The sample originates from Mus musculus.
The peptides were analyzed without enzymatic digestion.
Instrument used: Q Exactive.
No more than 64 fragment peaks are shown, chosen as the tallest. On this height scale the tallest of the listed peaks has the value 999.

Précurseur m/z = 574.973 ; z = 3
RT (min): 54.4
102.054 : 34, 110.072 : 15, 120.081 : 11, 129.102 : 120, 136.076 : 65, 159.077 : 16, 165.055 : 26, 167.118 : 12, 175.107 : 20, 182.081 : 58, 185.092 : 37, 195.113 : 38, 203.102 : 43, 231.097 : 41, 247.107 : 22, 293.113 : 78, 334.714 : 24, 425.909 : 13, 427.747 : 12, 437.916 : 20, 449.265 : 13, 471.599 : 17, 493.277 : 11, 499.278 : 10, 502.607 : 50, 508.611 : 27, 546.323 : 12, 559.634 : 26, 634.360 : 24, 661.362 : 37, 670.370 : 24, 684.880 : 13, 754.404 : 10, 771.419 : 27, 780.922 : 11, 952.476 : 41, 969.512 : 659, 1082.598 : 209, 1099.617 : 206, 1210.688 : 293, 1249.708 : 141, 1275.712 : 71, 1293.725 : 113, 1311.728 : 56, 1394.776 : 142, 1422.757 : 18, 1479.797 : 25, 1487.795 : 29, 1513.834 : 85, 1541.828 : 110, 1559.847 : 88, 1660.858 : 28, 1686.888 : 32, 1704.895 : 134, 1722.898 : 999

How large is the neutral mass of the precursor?
In daltons, 1721.897, from (m/z − 1.00728) × 3.

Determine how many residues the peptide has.
The peptide has 14 residues.

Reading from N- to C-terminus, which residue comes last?
Tyrosine, symbol Y.

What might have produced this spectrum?
RRLLEGEDIKTTEY 99%

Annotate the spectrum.
* 182.08 = y1 +Y
* 754.40 = y6
* 334.71 = b5^2+
* 427.75 = b7^2+ +GE
* 969.51 = b8 +D
* 1082.60 = b9 +I
* 1210.69 = b10 +K
* 1311.73 = b11 +T
* 1541.83 = b13 +TE
* 771.42 = b13^2+
* 293.11 = y2-18
* 952.48 = b8-17
* 1293.73 = b11-18
* 1394.78 = b12-18
* 1513.83 = a13
* 1722.90 = p
* 175.11 = TT-28 internal
* 185.09 = TT-18 internal
* 203.10 = TT internal
* 231.10 = TE internal
* 102.05 = immonium E
* 136.08 = immonium Y

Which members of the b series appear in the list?
b5, b7, b8, b9, b10, b11 and b13.

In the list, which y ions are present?
y1 and y6.

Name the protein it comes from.
Keratin, type I cytoskeletal 20 (Krt20, Q9D312), residues 378 to 391.

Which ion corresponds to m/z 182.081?
Peak at m/z 182.081, assigned y1: the last residue (Y), charge 1+.